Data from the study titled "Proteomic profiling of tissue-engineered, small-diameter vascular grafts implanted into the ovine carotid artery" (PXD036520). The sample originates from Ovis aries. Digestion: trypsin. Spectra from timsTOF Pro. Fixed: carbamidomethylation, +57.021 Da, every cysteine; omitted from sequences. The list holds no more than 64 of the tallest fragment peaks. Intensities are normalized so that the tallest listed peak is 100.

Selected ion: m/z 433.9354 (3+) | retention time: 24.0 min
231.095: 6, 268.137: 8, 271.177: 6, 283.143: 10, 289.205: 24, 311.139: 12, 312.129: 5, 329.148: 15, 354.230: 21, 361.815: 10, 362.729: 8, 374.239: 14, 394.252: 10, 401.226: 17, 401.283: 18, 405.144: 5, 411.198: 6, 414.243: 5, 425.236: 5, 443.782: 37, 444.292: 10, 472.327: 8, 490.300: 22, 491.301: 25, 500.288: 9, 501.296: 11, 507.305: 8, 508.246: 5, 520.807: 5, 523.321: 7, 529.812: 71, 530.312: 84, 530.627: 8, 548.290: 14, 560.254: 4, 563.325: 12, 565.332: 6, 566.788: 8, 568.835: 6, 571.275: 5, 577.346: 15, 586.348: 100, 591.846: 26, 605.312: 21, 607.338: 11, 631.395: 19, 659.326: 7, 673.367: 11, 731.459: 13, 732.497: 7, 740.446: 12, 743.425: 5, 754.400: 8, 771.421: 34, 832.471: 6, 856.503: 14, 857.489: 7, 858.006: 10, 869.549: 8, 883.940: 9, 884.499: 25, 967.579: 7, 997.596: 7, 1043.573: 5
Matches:
- KIGDRVMVLIR, very strong
Modifications: none
Elemental formula: C57H106N18O14S
Theoretical neutral mass: 1298.7857 Da
Explained intensity: 39%
Measured neutral mass: 1298.784 Da
Residues the ladder does not order: R5-V6, M7-V8, L9-R11
Marked peaks:
231.095: 6 unknown, 268.137: 8 unknown, 271.177: 6 y2-NH3, 283.143: 10 unknown, 289.205: 24 unknown, 311.139: 12 unknown, 312.129: 5 unknown, 329.148: 15 unknown, 354.230: 21 unknown, 361.815: 10 unknown, 362.729: 8 unknown, 374.239: 14 unknown, 394.252: 10 unknown, 401.226: 17 unknown, 401.283: 18 y3, 405.144: 5 unknown, 411.198: 6 unknown, 414.243: 5 unknown, 425.236: 5 unknown, 443.782: 37 y7++, 444.292: 10 unknown, 472.327: 8 unknown, 490.300: 22 unknown, 491.301: 25 unknown, 500.288: 9 unknown, 501.296: 11 y8++, 507.305: 8 unknown, 508.246: 5 unknown, 520.807: 5 y9-H2O++, 523.321: 7 unknown, 529.812: 71 y9++, 530.312: 84 y9++ 13C, 530.627: 8 unknown, 548.290: 14 unknown, 560.254: 4 unknown, 563.325: 12 unknown, 565.332: 6 unknown, 566.788: 8 unknown, 568.835: 6 unknown, 571.275: 5 unknown, 577.346: 15 y10-H2O++, 586.348: 100 y10++, 591.846: 26 unknown, 605.312: 21 unknown, 607.338: 11 unknown, 631.395: 19 y5, 659.326: 7 unknown, 673.367: 11 unknown, 731.459: 13 unknown, 732.497: 7 unknown, 740.446: 12 unknown, 743.425: 5 unknown, 754.400: 8 unknown, 771.421: 34 unknown, 832.471: 6 unknown, 856.503: 14 unknown, 857.489: 7 unknown, 858.006: 10 unknown, 869.549: 8 y7-NH3, 883.940: 9 unknown, 884.499: 25 unknown, 967.579: 7 unknown, 997.596: 7 unknown, 1043.573: 5 unknown